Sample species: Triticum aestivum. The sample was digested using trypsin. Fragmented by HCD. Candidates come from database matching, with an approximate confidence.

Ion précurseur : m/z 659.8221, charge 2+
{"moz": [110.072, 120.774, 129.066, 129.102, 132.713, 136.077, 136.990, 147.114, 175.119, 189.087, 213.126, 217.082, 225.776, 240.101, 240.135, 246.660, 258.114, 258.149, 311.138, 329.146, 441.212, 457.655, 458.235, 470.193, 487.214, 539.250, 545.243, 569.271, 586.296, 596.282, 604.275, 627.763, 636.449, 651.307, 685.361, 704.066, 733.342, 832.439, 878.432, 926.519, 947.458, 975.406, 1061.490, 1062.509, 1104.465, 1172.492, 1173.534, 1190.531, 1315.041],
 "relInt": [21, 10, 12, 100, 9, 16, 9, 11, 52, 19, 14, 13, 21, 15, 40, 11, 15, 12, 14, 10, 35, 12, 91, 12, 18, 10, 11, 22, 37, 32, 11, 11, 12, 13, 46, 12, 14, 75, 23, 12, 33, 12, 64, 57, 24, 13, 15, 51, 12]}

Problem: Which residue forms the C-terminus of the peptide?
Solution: It is arginine (R).

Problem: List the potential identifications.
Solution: KENDFVQPGER
Confidence: 0.99

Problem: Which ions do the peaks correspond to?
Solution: y1 (175.12), b2-H2O (240.14), b2 (258.15), y4-NH3 (441.21), y4 (458.24), b4-NH3 (470.19), b4 (487.21), y5-NH3 (569.27), y5 (586.30), precursor-NH3(2+) (651.31), y6 (685.36), b6 (733.34), y7 (832.44), y8 (947.46), y9 (1061.49), y10-NH3 (1173.53), y10 (1190.53)

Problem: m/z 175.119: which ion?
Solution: m/z 175.119 corresponds to y1, i.e. the last residue (R), charge 1+.

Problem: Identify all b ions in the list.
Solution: b2, b4 and b6.

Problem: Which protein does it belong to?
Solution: Catalase (CAT3, A0A3B6QCE4), residues 426 to 436; the same sequence is also encoded elsewhere (other genes: 3).

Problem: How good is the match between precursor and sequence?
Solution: The m/z calculates to 659.8229, so the error is -1.3 ppm.